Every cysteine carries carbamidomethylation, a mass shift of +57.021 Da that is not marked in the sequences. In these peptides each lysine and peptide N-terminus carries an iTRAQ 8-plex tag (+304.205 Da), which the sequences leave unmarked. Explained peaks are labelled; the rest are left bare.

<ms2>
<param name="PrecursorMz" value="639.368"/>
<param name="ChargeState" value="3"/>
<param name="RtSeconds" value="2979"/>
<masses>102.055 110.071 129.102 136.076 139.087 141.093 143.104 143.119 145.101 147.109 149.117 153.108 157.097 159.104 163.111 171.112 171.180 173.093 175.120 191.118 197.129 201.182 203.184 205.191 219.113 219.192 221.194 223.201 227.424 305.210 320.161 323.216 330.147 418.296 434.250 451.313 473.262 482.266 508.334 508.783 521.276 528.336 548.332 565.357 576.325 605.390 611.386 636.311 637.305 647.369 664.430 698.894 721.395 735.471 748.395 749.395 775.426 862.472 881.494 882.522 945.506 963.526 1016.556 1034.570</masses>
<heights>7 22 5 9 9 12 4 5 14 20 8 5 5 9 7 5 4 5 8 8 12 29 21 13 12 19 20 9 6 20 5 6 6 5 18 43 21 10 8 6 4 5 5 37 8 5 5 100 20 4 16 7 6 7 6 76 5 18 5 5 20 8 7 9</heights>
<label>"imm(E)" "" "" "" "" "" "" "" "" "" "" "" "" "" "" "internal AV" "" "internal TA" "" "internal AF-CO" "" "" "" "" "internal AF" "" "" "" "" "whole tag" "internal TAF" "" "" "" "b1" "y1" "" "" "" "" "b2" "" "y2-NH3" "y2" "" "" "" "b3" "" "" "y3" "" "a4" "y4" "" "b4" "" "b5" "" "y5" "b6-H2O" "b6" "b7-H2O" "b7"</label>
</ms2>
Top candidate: ESDIITAFAVNK (very strong)
PTMs: only the fixed ones; Molecular formula: C72[13C]14H142N20[15N]2O26; Share of listed intensity explained: 52%; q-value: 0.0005; Stretches of unproven order: none

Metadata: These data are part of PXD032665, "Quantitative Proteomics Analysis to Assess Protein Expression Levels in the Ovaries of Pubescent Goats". The sample originates from Capra hircus. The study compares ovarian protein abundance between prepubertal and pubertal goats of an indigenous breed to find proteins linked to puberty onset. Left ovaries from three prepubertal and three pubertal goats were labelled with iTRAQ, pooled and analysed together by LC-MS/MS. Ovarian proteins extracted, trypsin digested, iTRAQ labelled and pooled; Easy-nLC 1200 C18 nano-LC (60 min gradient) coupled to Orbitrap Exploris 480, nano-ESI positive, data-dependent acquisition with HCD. Sample conditions: strain: Anhui white goat; material: ovary; itraq mix: prepubertal and pubertal ovaries. Proteins were cut into peptides with trypsin.